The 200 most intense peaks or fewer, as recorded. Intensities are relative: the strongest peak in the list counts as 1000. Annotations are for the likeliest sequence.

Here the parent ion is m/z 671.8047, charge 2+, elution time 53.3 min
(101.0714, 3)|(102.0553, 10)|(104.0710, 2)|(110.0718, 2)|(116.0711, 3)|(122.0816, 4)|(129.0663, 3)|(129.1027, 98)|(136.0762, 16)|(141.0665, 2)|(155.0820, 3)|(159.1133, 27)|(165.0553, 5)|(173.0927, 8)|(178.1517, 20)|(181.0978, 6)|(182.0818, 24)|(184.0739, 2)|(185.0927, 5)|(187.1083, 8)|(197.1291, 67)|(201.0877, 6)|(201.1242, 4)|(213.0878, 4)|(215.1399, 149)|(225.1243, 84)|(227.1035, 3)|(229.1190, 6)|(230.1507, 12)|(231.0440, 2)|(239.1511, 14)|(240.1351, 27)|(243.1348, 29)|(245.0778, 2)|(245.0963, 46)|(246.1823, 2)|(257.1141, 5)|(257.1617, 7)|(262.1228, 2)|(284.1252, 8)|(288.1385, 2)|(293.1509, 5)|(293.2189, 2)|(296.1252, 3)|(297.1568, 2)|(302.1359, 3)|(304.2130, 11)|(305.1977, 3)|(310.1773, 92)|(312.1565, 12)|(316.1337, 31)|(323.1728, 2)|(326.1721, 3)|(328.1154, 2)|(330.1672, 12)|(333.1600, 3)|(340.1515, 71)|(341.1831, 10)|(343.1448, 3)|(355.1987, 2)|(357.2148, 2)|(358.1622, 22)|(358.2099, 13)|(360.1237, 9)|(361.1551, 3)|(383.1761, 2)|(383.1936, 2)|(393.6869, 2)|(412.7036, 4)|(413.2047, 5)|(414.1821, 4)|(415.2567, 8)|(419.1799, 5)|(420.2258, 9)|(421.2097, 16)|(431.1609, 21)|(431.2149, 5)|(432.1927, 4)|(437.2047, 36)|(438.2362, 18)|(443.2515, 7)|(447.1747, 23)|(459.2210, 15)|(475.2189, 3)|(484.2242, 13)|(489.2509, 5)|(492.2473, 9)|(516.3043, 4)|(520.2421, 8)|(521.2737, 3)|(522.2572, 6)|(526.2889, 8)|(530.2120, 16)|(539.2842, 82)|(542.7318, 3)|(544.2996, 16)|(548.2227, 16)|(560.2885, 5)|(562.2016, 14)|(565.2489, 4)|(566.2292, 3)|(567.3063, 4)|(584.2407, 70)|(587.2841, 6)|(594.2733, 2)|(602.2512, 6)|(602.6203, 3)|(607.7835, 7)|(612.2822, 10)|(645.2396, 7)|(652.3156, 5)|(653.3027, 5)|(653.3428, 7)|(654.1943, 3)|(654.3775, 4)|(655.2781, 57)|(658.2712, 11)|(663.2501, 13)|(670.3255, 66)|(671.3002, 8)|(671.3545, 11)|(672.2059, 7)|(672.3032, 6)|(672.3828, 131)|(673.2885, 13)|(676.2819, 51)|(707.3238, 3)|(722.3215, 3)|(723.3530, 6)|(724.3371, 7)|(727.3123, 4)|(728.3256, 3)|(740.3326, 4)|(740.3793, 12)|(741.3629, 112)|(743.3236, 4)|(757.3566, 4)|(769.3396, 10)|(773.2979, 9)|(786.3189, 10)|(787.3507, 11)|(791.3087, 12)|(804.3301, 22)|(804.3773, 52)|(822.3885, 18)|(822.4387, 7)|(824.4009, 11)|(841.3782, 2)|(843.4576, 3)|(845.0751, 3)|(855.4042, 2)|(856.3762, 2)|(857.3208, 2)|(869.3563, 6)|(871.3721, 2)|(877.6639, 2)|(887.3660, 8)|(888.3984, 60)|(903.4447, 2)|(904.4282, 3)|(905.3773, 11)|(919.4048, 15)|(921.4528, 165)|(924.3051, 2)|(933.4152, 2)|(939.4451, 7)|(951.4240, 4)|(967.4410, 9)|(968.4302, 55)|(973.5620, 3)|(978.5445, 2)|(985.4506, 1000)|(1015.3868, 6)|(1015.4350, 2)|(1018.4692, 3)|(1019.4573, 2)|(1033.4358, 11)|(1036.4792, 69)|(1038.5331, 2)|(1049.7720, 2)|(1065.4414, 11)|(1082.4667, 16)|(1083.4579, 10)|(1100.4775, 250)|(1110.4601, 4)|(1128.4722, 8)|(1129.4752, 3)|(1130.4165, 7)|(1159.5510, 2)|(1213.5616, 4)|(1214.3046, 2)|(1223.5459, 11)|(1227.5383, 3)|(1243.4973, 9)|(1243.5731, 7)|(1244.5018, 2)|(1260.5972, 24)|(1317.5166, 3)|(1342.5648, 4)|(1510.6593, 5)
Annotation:
- 182.0818: y1 +Y
- 310.1773: y2 +K
- 438.2362: y3 +Q
- 539.2842: y4 +T
- 741.3629: y6 +AM
- 888.3984: y7 +M(ox)
- 985.4506: y8 +P
- 1100.4775: y9 +D
- 1213.5616: y10 +L
- 243.1348: b2 +EL
- 358.1622: b3 +D
- 602.2512: b5 +PM(ox)
- 804.3301: b7 +AM
- 905.3773: b8 +T
- 1033.4358: b9 +Q
- 293.1509: y2-NH3
- 420.2258: y3-H2O
- 421.2097: y3-NH3
- 521.2737: y4-H2O
- 522.2572: y4-NH3
- 652.3156: y5-H2O
- 653.3027: y5-NH3
- 723.3530: y6-H2O
- 724.3371: y6-NH3
- 824.4009: y7-CH4SO
- 871.3721: y7-NH3
- 921.4528: y8-CH4SO
- 967.4410: y8-H2O
- 968.4302: y8-NH3
- 484.2242: y8-H2O²⁺
- 1036.4792: y9-CH4SO
- 1082.4667: y9-H2O
- 225.1243: b2-H2O
- 340.1515: b3-H2O
- 437.2047: b4-H2O
- 584.2407: b5-H2O
- 655.2781: b6-H2O
- 740.3326: b7-CH4SO
- 786.3189: b7-H2O
- 841.3782: b8-CH4SO
- 887.3660: b8-H2O
- 1015.4350: b9-H2O
- 102.0553: a1
- 215.1399: a2
- 330.1672: a3
- 185.0927: DP-CO internal
- 201.1242: LD-CO internal
- 213.0878: DP internal
- 229.1190: LD internal
- 245.0963: PM(ox) internal
- 257.1617: QK internal
- 316.1337: PM(ox)A internal
- 326.1721: LDP internal
- 343.1448: MTQ-H2O internal
- 358.2099: TQK internal
- 360.1237: DPM(ox) internal
- 361.1551: MTQ internal
- 431.1609: DPM(ox)A internal
- 432.1927: AMTQ internal
- 447.1747: PM(ox)AM internal
- 489.2509: MTQK internal
- 548.2227: PM(ox)AMT internal
- 676.2819: PM(ox)AMTQ internal
- 101.0714: Imm-Q
- 136.0762: Imm-Y
Shortlist:
1) ELDPM(ox)AMTQKY (prob. 0.99)
Error: +0.3 ppm | Intensity explained: 71% | Backbone bonds with an ion: 9 of 10 | From protein: Splicing factor 3B subunit 2 (SF3B2, Q13435) | Position in protein: 834-844 | Taxon: Homo sapiens | Residues whose order the peaks leave open: A6-M7

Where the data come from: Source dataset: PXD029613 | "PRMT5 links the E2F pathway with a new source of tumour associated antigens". Derived from Homo sapiens. The sample: strain: HCT116; material: colon cancer cells. The workflow contained no protease digestion step. The mass spectrometer was Orbitrap Fusion Lumos.